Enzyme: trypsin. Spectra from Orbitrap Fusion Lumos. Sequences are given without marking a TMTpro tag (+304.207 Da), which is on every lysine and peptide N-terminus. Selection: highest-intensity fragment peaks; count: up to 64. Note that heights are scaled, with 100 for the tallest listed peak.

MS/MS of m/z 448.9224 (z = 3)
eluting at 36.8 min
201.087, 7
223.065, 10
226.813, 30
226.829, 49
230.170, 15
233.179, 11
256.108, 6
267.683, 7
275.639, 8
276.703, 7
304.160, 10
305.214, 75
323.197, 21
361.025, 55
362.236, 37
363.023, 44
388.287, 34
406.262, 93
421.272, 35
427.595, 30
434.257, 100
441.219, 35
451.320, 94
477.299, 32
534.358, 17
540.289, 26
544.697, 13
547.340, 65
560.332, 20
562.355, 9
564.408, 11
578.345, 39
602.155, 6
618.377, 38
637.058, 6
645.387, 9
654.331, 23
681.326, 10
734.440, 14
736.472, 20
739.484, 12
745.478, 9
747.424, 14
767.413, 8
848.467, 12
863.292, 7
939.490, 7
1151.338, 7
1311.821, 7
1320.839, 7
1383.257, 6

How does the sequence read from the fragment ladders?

The neutral mass calculated from the precursor m/z 448.9224 and charge 3+ is 1343.745 Da.

We read the y series from the C-terminus, starting from water plus a proton (19.018):
y2 304.160: +285.142 = maybe E + R, or V + W; order not shown
y3 441.219: +137.059 = H
y4 540.289: +99.070 = V
y5 654.331: +114.042 = N
y6 767.413: +113.082 = L/I
y8 939.490: +172.077 = maybe A + T; order not shown
How far from the last y ion to MH+? 405.26 = T with the terminal +304.21

b ions in order from the N-terminus, measured from a proton (1.007):
b1 406.262: +405.255 = T with the terminal +304.21
b2 477.299: +71.037 = A
b3 578.345: +101.046 = T

That gives TATLNVH(285.142 Da); these steps do not settle the rest. Mass does not tell L from I, so L stands for either.

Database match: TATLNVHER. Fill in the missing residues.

- ER: calculated 285.144, observed 285.142
Total: 1343.748 Da calculated, 1343.745 Da from the precursor.

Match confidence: 99%
Marked peaks:
304.160  y2
441.219  y3
540.289  y4
654.331  y5
767.413  y6
939.490  y8
406.262  b1
477.299  b2
578.345  b3
560.332  b3-18
305.214  whole tag